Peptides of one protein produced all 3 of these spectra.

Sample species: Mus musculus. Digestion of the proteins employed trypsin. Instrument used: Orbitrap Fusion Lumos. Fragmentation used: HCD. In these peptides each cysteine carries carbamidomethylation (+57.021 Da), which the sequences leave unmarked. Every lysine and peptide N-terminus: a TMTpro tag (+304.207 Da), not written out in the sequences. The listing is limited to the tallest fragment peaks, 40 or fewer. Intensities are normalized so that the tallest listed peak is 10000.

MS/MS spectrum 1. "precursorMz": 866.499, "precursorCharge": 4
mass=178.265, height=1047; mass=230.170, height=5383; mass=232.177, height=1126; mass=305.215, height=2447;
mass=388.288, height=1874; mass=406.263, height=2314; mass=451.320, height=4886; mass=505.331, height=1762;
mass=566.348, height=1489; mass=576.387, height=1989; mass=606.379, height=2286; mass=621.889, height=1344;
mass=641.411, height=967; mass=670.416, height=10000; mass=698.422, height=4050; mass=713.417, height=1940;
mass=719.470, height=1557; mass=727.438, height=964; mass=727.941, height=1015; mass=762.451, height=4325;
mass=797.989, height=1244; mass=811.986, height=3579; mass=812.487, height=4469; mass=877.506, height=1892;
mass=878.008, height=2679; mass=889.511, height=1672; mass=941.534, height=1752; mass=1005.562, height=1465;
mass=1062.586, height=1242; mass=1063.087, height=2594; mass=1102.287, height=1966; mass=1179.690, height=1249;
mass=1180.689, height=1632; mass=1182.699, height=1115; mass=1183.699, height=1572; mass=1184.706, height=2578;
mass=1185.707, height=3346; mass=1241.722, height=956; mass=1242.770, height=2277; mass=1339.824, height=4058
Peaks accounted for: 451.320 y(1) +K, 566.348 y(2) +D, 713.417 y(3) +F, 1242.770 y(5) +PK, 621.889 y(5) 2+, 1339.824 y(6) +P, 670.416 y(6) 2+, 727.438 y(7) 2+ +N, 406.263 b(1) +T, 505.331 b(2) +V, 606.379 b(3) +T, 719.470 b(4) +I, 576.387 b(5) 2+ +K, 698.422 b(7) 2+ +ED, 762.451 b(8) 2+ +Q, 811.986 b(9) 2+ +V, 877.506 b(10) 2+ +M, 941.534 b(11) 2+ +Q, 1005.562 b(12) 2+ +Q, 1062.586 b(13) 2+ +N, 889.511 int(PPKFD), 305.215 tag ion, 727.941 y(7) 2+ iso1, 812.487 b(9) 2+ iso1, 878.008 b(10) 2+ iso1, 1063.087 b(13) 2+ iso1
Best match: TVTIKEDQVMQQNPPKFDK
Conf.: 0.99

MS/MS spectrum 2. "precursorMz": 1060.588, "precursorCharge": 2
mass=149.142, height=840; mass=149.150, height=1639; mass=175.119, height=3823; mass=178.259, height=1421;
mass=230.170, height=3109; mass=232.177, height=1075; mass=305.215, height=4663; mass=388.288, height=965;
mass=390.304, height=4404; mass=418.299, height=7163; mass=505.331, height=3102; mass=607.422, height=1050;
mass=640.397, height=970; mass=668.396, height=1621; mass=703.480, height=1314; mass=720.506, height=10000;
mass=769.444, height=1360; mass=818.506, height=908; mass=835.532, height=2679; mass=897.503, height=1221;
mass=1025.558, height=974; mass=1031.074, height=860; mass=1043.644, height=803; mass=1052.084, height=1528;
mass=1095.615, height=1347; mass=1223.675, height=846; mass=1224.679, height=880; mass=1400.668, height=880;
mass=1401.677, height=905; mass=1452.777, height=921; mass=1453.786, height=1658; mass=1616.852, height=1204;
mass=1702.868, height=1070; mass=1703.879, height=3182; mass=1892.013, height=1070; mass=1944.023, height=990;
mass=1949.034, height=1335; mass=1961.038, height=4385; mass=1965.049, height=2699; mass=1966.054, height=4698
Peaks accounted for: 175.119 y(1) +R, 607.422 y(2) +K, 720.506 y(3) +L, 835.532 y(4) +D, 1095.615 y(6) +ME, 1223.675 y(7) +Q, 1452.777 y(9) +TQ, 1702.868 y(11) +SY, 418.299 b(1) +L, 505.331 b(2) +S, 668.396 b(3) +Y, 769.444 b(4) +T, 897.503 b(5) +Q, 1025.558 b(6) +Q, 1400.668 b(9) +MED, 703.480 y(3)-NH3, 818.506 y(4)-NH3, 390.304 a(1), 640.397 a(3), 305.215 tag ion, 1224.679 y(7) iso1, 1401.677 b(9) iso1
Best match: LSYTQQMEDLKR
Conf.: 0.99

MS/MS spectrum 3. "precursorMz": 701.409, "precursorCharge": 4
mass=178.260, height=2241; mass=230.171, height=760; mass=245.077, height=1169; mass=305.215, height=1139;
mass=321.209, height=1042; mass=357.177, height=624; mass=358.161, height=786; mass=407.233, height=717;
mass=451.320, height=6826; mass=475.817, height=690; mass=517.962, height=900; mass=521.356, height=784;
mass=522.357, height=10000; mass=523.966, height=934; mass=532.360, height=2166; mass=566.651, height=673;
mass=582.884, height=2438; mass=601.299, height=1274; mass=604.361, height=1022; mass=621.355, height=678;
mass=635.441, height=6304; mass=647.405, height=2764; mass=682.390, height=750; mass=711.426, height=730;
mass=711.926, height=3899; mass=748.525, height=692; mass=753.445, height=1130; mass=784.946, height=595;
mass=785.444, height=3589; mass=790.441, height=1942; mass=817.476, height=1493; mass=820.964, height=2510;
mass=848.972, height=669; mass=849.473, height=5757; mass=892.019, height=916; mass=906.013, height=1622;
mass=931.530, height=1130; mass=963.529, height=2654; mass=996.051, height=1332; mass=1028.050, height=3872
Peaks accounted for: 451.320 y(1) +K, 522.357 y(2) +A, 635.441 y(3) +I, 748.525 y(4) +I, 475.817 b(3) 2+ +VKN, 532.360 b(4) 2+ +L, 582.884 b(5) 2+ +T, 647.405 b(6) 2+ +E, 711.926 b(7) 2+ +E, 785.444 b(8) 2+ +M[Oxidation], 820.964 b(9) 2+ +A, 849.473 b(10) 2+ +G, 906.013 b(11) 2+ +L, 963.529 b(12) 2+ +D, 1028.050 b(13) 2+ +E, 245.077 int(DE), 357.177 int(AGLD), 358.161 int(LDE), 305.215 tag ion
Best match: VKNLTEEM[Oxidation]AGLDEIIAK
Conf.: 0.99

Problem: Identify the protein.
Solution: Myosin-6 (Myh6, Q02566).